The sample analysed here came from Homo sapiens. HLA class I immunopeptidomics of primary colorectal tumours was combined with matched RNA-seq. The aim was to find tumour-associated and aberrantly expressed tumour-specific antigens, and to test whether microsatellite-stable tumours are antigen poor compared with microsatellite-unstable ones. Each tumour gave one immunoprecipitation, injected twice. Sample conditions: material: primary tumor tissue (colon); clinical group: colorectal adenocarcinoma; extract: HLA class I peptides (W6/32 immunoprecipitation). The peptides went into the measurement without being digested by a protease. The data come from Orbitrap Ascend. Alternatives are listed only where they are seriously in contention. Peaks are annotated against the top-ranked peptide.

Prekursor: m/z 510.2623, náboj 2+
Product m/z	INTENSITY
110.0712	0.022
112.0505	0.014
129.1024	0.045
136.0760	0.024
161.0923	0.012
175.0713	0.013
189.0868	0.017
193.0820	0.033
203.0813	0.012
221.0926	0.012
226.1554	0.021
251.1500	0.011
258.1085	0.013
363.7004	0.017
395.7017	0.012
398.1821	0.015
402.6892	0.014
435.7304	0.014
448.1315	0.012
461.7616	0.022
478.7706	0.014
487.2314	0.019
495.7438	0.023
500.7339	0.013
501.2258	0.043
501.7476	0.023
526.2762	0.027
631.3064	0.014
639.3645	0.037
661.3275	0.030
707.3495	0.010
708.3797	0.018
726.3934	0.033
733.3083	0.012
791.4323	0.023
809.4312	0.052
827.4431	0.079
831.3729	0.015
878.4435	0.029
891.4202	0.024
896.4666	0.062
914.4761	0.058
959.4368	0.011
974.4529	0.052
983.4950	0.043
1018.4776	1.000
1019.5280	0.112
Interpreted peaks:
  110.0712 H immonium
  136.0760 Y immonium
  175.0713 y2-H2O
  193.0820 y2
  226.1554 b2
  363.7004 b6²⁺
  398.1821 int(PYH)
  501.7476 p-NH3²⁺
  526.2762 b4
  631.3064 y6
  639.3645 b5
  708.3797 b6-H2O
  726.3934 b6
  809.4312 b7-H2O
  827.4431 b7
  891.4202 y8
  896.4666 b8-H2O
  914.4761 b8
Best match: KPYHLSTSS
Estimated confidence: firm
Molecular formula: C45H70N12O15 | Calculated monoisotopic mass: 1018.5084 Da | Error: +1.7 ppm | Matched intensity: 26% | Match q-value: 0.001 | Protein: Protein ELYS (AHCTF1, Q8WYP5) | Precursor neutral mass: 1018.510 Da | Order taken from the database: none